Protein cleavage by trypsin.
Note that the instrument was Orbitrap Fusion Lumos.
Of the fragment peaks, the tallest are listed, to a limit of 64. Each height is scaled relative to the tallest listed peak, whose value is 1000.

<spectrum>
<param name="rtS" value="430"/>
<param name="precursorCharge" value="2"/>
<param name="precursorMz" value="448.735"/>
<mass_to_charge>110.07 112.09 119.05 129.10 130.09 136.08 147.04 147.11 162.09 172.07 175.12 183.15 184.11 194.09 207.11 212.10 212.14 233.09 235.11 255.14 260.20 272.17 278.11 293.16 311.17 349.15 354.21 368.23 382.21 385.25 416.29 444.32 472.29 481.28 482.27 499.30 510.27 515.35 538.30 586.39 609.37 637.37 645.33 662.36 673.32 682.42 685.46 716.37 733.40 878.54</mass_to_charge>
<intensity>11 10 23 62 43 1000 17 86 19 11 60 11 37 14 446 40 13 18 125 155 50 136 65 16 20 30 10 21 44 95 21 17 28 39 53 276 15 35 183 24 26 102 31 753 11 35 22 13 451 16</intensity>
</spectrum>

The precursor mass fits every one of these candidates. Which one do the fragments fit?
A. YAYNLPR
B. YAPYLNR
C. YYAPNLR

A, sequence YAYNLPR. Matches among the b and y ions: 7 for A, 4 for B and 3 for C.

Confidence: 99%
Fragment annotation: 136.08 imm. Y | 662.36 y5 | 733.40 y6 | 207.11 a2 | 499.30 y4 | 255.14 y2-NH3 | 272.17 y2 | 235.11 b2 | 385.25 y3 | 278.11 YN internal | 175.12 y1 | 482.27 y4-NH3 | 645.33 y5-NH3 | 349.15 AYN internal | 368.23 y3-NH3 | 716.37 y6-NH3 | 112.09 imm. R-NH3